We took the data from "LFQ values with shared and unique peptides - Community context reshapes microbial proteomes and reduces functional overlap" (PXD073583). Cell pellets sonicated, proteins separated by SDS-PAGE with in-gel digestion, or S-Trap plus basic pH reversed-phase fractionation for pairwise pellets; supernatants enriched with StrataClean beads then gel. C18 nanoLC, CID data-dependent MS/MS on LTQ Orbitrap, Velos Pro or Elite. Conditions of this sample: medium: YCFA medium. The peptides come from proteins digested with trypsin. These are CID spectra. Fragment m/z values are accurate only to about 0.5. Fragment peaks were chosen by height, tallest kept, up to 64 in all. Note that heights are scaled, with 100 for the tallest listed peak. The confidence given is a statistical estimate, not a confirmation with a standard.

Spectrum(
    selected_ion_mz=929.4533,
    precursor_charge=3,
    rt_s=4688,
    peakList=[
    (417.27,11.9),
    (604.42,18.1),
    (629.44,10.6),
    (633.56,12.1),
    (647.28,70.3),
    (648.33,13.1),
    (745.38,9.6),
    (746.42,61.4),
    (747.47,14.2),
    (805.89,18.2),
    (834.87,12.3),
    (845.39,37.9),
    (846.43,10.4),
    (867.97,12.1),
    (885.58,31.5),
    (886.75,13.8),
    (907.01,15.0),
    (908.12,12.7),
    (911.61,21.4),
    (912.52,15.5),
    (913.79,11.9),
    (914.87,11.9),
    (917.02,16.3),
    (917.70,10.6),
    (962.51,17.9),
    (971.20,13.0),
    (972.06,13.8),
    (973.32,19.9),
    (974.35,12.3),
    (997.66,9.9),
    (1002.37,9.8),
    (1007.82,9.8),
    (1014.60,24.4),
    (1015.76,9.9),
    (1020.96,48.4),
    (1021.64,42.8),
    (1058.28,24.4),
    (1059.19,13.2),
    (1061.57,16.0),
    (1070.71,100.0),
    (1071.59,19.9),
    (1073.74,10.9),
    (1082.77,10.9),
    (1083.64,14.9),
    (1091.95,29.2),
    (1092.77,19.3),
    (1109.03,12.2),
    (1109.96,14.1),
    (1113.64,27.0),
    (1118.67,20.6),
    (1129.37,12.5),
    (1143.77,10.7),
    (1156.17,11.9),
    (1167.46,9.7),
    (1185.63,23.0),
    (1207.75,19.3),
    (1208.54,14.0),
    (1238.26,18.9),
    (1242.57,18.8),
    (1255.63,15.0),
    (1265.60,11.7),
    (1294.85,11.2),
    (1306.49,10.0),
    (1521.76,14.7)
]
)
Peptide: VVIYEPALEDGSTFFGSEVVN[+0.9840]DLER [95%]
Chemical formula: C125H188N28O44 | Monoisotopic mass: 2785.3334 Da | Explained intensity: 55% | Bonds covered: 13 of 24 | Species: Butyrivibrio fibrisolvens
Fragment ions: 417.27 y3+ | 647.28 y5+ | 746.42 y6+ | 845.39 y7+ | 1061.57 y9+ | 1118.67 y10+ | 1265.60 y11+ | 633.56 y11++ | 1091.95 y20++ | 1238.26 y22++ | 1294.85 y23++ | 604.42 b5+ | 885.58 b8+ | 1014.60 b9+ | 1521.76 b14+ | 834.87 b15++ | 907.01 b17++ | 1020.96 b19++ | 1070.71 b20++ | 1185.63 b22++ | 1255.63 b12-H2O+ | 962.51 b18-H2O++ | 648.33 y5+ isotope | 747.47 y6+ isotope | 846.43 y7+ isotope | 886.75 b8+ isotope | 1015.76 b9+ isotope